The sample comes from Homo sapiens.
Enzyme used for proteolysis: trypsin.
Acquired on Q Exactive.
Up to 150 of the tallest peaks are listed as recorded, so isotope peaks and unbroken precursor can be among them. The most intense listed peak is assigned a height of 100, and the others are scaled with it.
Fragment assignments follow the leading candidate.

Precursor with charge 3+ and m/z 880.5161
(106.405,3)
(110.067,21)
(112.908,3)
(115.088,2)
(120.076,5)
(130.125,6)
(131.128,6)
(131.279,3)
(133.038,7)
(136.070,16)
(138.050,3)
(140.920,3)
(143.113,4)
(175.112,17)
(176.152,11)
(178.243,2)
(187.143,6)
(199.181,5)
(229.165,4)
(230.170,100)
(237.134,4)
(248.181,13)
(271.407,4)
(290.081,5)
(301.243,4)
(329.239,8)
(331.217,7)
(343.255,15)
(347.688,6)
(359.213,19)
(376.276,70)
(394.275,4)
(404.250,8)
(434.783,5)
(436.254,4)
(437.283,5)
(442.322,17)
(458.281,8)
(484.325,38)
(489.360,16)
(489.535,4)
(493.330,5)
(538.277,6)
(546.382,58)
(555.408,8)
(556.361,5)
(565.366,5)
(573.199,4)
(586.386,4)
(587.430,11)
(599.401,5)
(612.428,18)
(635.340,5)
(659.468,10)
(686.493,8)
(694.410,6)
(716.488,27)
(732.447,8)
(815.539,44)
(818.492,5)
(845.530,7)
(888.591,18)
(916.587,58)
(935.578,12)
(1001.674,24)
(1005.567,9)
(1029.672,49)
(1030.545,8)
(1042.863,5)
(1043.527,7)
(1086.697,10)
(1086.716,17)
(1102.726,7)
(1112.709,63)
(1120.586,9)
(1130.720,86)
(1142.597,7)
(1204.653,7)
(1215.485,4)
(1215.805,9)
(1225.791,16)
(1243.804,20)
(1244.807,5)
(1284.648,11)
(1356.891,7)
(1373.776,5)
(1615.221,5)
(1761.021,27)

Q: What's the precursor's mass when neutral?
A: The m/z less the proton mass (1.00728), all multiplied by 3, is 2638.526 Da.

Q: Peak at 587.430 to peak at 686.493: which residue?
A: The spacing comes out at 99.063. That corresponds to valine (V), residue mass 99.068.

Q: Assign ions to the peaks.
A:
- 376.276: y_1 +K[TMT6plex]
- 489.360: y_2 +L
- 546.382: y_3 +G
- 659.468: y_4 +L
- 716.488: y_5 +G
- 845.530: y_6 +E
- 1005.567: y_7 +C[Carbamidomethyl]
- 1120.586: y_8 +D
- 587.430: b_1 +[TMT6plex]-K[TMT6plex]
- 686.493: b_2 +V
- 815.539: b_3 +E
- 916.587: b_4 +T
- 1029.672: b_5 +I
- 1130.720: b_6 +T
- 1243.804: b_7 +I
- 1356.891: b_8 +I
- 1112.709: b_6-18
- 1225.791: b_7-18
- 888.591: a_4
- 1001.674: a_5
- 1102.726: a_6
- 1215.805: a_7
- 290.081: int(C[Carbamidomethyl]E)
- 230.170: cleaved tag
- 1244.807: b_7 M+1

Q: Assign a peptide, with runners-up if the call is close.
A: [TMT6plex]-K[TMT6plex]VETITIIYDC[Carbamidomethyl]EGLGLK[TMT6plex], 99%

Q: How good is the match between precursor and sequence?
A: m/z (calc) = 880.5147; error = +1.5 ppm.